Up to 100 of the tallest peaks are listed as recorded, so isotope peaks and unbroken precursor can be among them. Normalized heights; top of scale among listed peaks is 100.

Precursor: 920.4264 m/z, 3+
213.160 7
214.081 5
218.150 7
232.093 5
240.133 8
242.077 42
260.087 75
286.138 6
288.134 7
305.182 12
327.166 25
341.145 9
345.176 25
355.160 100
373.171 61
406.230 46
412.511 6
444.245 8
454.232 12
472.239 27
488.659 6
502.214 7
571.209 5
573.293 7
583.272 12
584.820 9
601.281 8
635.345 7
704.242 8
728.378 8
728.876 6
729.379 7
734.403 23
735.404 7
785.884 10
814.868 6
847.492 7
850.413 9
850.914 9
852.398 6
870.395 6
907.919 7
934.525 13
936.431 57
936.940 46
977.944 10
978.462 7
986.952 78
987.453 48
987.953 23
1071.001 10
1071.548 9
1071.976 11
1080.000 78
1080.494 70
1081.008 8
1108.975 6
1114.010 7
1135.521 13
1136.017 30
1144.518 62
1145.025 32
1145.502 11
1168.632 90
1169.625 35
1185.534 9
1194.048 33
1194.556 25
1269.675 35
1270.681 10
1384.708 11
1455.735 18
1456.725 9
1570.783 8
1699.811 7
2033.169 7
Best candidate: DGSIVEWTGDEDADTPHSITNITSAK (near certain)
Elemental formula: C116H179N31O47
Monoisotopic mass: 2758.2570 Da
Precursor mass error: +0.1 ppm
Intensity explained: 89%
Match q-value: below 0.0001
Source protein: Copper-binding protein CutI (cutI, P94431)
Protein positions: 131-156
Species: Bacillus subtilis
Precursor neutral mass: 2758.257 Da
Stretches of unproven order: D1-S3, P16-H17, T20-I22, A25-K26
Peak annotations: 213.160: internal IV; 218.150: y2; 232.093: a3; 242.077: b3-H2O; 260.087: b3; 288.134: internal WT; 305.182: y3; 345.176: a4; 355.160: b4-H2O; 373.171: b4; 406.230: y4; 444.245: a5; 454.232: b5-H2O; 472.239: b5; 583.272: b6-H2O; 584.820: y11 2+; 601.281: b6; 635.345: y12 2+; 728.378: y14 2+; 728.876: y14 2+ 13C; 729.379: y14 2+ 13C2; 734.403: y7; 735.404: y7 13C; 785.884: y15 2+; 847.492: y8; 850.413: y16 2+; 850.914: y16 2+ 13C; 870.395: b8-H2O; 907.919: y17 2+; 934.525: y9; 936.431: y18 2+; 936.940: y18 2+ 13C; 977.944: y19-H2O 2+; 986.952: y19 2+; 987.453: y19 2+ 13C; 987.953: y19 2+ 13C2; 1071.001: y20-H2O 2+; 1080.000: y20 2+; 1080.494: y20 2+ 13C; 1135.521: y21-H2O 2+; 1136.017: y21-NH3 2+; 1144.518: y21 2+; 1145.025: y21 2+ 13C; 1168.632: y11; 1169.625: y11 13C; 1185.534: y22-NH3 2+; 1194.048: y22 2+; 1194.556: y22 2+ 13C; 1269.675: y12; 1270.681: y12 13C; 1384.708: y13; 1455.735: y14; 1570.783: y15; 1699.811: y16

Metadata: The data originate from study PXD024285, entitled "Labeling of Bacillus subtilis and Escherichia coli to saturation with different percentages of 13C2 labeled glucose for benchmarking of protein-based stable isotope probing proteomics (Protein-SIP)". The study covers Escherichia coli and Bacillus subtilis subsp. subtilis 6051-HGW. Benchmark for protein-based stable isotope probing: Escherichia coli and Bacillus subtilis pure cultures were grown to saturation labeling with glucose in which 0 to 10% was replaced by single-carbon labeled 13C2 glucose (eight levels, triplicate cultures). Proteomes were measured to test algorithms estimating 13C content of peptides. Recorded for this sample: strain: ATCC 6051; material: cells; medium: Bacillus minimal medium with glucose; treatment: glucose-2-13C labeling; dose: 0% 13C2 glucose (natural abundance). Protease for the digest: trypsin. The fragmentation method was HCD, and the measurements were made on Q Exactive Plus.